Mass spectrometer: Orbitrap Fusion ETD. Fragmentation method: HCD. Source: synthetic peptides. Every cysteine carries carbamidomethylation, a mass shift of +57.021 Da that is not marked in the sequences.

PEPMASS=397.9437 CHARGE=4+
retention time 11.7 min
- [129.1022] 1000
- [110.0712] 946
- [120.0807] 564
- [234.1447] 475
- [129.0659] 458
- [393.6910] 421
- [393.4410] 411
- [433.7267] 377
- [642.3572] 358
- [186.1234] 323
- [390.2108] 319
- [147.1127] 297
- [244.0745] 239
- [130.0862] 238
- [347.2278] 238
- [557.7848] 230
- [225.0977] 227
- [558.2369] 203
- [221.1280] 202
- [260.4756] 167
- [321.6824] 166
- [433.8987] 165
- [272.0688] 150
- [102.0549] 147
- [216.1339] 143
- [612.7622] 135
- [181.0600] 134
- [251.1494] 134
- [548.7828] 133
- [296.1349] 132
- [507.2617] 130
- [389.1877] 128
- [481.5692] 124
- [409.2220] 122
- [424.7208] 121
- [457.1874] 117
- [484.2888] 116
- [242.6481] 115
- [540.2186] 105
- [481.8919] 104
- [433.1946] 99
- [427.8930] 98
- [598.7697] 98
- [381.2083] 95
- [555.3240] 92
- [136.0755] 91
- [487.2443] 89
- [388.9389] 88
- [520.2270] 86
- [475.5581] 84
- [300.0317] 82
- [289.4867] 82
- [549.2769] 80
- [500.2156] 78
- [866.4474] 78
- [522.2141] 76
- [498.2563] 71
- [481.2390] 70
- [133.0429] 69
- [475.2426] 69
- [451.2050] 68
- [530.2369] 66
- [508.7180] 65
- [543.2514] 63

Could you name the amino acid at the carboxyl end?
K (lysine).

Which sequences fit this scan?
ECGKTFSHSAHLSK [0.99]

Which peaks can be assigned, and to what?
[(102.0549, "a1"), (110.0712, "imm(H)"), (120.0807, "imm(F)"), (129.1022, "y1-H2O"), (130.0862, "y1-NH3"), (133.0429, "imm(C(cam))"), (147.1127, "y1"), (186.1234, "internal GK"), (216.1339, "y2-H2O"), (225.0977, "internal SH"), (234.1447, "y2"), (242.6481, "y4++"), (251.1494, "internal HL"), (260.4756, "y7+++"), (272.0688, "b2-H2O"), (289.4867, "y8+++"), (296.1349, "internal HSA"), (321.6824, "y6++"), (347.2278, "y3"), (381.2083, "y7-H2O++"), (390.2108, "y7++"), (393.4410, "parent-H2O++++"), (393.6910, "parent-NH3++++"), (409.2220, "internal SAHL"), (424.7208, "y8-H2O++"), (433.1946, "internal HSAH"), (433.7267, "y8++"), (433.8987, "y12+++"), (457.1874, "b4-H2O"), (484.2888, "y4"), (487.2443, "y13+++"), (498.2563, "y9-H2O++"), (507.2617, "y9++"), (508.7180, "b9-H2O++"), (548.7828, "y10-H2O++"), (549.2769, "y10-NH3++"), (555.3240, "y5"), (557.7848, "y10++"), (558.2369, "b5-H2O"), (612.7622, "b11-H2O++"), (642.3572, "y6"), (866.4474, "y8")]

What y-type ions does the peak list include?
y1, y2, y3, y4, y5, y6, y7, y8, y9, y10, y12 and y13.